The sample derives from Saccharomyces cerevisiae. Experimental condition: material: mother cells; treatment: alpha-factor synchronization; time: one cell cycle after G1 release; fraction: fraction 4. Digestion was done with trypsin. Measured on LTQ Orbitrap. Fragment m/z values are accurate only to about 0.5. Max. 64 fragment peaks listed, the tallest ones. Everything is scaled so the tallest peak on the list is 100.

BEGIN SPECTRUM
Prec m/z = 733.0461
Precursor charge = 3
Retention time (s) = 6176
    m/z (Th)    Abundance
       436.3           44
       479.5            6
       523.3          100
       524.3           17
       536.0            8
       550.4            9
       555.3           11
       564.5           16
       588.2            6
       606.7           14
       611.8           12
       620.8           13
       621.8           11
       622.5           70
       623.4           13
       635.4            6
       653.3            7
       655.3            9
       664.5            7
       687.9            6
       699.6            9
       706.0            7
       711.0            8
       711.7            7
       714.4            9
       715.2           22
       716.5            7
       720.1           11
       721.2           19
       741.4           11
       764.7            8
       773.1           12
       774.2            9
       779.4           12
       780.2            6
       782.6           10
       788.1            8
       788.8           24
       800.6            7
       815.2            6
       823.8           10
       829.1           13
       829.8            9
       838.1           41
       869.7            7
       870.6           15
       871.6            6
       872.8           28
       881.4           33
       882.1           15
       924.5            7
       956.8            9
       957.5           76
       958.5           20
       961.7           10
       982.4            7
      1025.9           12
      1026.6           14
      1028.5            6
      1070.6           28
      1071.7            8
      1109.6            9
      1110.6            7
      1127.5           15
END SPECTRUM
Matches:
1. EK[+6.0201]FELFGGNVISELVSC[+57.0215]EK[+6.0201], very strong, 99%
Molecular formula: C85[13C]12H153N23O32S; Calculated monoisotopic mass: 2196.1175 Da; Error: -0.5 ppm; Intensity explained: 41%; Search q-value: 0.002; Source protein: Hsp90 co-chaperone AHA1 (AHA1, Q12449); Location: 259-277; Protein's organism: Saccharomyces cerevisiae; Residues the ladder does not order: E1-E4, G7-N9, L14-K19
Annotated peaks:
523.3 → b(4)-NH3
957.5 → y(8)
1070.6 → y(9)
524.3 → b(4)-NH3 iso1
564.5 → b(10)++
1127.5 → b(10)
870.6 → y(7)
620.8 → b(11)++
773.1 → y(14)++
720.1 → b(13)-H2O++
741.4 → y(6)
829.8 → y(15)++
1109.6 → b(10)-H2O
699.6 → y(13)++
1071.7 → y(9) iso1
536.0 → y(9)++
653.3 → b(5)
800.6 → b(6)
869.7 → b(16)-H2O++
1110.6 → b(10)-H2O iso1
664.5 → b(12)++
871.6 → y(7) iso1
479.5 → y(8)++
1028.5 → b(9)
635.4 → b(5)-H2O